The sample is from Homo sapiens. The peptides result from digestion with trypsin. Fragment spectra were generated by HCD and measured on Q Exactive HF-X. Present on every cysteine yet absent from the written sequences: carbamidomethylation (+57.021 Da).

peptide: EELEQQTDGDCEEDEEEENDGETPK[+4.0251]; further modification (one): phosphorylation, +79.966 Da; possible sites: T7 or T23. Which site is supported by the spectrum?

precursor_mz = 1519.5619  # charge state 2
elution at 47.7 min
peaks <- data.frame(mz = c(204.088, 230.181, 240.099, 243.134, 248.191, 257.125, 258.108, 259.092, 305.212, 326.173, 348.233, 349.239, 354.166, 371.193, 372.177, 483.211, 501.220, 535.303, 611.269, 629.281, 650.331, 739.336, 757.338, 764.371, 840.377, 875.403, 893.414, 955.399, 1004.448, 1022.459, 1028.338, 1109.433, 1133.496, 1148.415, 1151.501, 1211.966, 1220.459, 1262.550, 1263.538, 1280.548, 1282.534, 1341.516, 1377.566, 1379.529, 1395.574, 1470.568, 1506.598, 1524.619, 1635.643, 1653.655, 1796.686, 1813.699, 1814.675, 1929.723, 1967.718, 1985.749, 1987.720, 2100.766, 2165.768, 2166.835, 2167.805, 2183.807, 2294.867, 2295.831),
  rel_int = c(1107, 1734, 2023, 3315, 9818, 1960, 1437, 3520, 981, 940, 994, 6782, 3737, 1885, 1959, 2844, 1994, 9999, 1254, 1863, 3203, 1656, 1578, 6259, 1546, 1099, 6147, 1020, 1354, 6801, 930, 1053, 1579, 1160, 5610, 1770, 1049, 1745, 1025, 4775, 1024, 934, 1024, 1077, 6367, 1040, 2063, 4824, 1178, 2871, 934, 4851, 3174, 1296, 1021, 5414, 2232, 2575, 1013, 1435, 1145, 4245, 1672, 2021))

The residue carrying it is T7: EELEQQT[+79.9663]DGDCEEDEEEENDGETPK[+4.0251]. y3 at 349.239, y5 at 535.303 and y9 at 1022.459 can be explained by T7 but not by T23.

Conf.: very strong
Fragment matches:
* 248.191 = y2
* 349.239 = y3
* 535.303 = y5
* 650.331 = y6
* 764.371 = y7
* 893.414 = y8
* 1022.459 = y9
* 1151.501 = y10
* 1280.548 = y11
* 1395.574 = y12
* 1524.619 = y13
* 1653.655 = y14
* 1813.699 = y15
* 1985.749 = y17
* 2100.766 = y18
* 259.092 = b2
* 372.177 = b3
* 501.220 = b4
* 629.281 = b5
* 757.338 = b6
* 230.181 = y2-H2O
* 875.403 = y8-H2O
* 1004.448 = y9-H2O
* 1133.496 = y10-H2O
* 1377.566 = y12-H2O
* 1506.598 = y13-H2O
* 1635.643 = y14-H2O
* 1967.718 = y17-H2O
* 2183.807 = y19-H3PO4
* 1220.459 = y21-H3PO4++
* 1341.516 = y23-H3PO4++
* 354.166 = b3-H2O
* 483.211 = b4-H2O
* 611.269 = b5-H2O
* 840.377 = b7-H3PO4
* 955.399 = b8-H3PO4
* 1470.568 = precursor-H3PO4++
* 240.099 = int EQ-H2O
* 243.134 = int EL
* 257.125 = int QQ
* 258.108 = int EQ
* 371.193 = int LEQ